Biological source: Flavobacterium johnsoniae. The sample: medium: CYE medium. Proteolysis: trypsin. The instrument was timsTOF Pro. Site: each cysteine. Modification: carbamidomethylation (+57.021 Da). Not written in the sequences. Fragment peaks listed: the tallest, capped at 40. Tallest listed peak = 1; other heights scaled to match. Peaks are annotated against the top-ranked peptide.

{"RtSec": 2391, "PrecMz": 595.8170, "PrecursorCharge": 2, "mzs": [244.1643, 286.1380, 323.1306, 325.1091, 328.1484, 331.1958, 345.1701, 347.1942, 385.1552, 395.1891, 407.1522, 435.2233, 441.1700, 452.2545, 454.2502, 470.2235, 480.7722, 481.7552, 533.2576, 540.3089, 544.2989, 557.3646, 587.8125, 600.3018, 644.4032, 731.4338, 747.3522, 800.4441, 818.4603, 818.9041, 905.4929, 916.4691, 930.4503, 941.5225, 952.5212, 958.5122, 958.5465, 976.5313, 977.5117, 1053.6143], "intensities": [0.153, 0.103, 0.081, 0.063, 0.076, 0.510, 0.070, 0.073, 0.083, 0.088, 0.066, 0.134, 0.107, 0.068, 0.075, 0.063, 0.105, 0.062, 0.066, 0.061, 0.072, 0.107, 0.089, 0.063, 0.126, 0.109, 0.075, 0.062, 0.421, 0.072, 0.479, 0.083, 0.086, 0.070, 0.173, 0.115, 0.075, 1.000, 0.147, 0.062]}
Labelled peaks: 976.5313 [y10]; 331.1958 [y3]; 905.4929 [y9]; 818.4603 [y8]; 244.1643 [y2]; 644.4032 [y6]; 958.5122 [y10-H2O]; 731.4338 [y7]; 557.3646 [y5]; 286.1380 [b3]; 747.3522 [b8]; 800.4441 [y8-H2O]
Interpretation: DVASSSSILSPK
Chance of being right: 99%
Modified residues: none
Molecular formula: C50H87N13O20
Calculated mass: 1189.6190 Da
Explained intensity: 58%
Cleavages seen: 9 of 11
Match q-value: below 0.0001
Protein: Hypothetical lipoprotein (Fjoh_1435, A5FK08)
Residues: 266-277
Taxon: Flavobacterium johnsoniae
Neutral mass: 1189.619 Da
Order taken from the database: D1-V2, P11-K12